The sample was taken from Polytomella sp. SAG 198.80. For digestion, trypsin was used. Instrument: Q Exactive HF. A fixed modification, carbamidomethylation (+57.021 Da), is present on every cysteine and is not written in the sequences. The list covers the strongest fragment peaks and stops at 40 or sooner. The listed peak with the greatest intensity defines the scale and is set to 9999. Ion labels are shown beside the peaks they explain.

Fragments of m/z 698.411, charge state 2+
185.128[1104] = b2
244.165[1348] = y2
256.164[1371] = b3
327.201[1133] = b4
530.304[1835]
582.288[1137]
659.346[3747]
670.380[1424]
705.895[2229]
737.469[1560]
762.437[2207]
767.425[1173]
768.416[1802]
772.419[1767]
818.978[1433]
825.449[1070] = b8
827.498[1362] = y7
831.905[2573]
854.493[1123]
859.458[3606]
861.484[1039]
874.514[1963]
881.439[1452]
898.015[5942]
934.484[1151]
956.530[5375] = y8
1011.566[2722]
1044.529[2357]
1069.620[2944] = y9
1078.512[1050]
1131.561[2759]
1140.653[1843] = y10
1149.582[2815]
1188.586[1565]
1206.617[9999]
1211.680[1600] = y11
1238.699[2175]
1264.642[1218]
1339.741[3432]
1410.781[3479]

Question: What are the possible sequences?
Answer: LAAAIEQQTLLPK, probability 99%

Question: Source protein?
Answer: Farnesyl diphosphate synthase (PPAR00522_LOCUS9153, A0A7S0UVJ1, Polytomella parva), residues 326 to 338.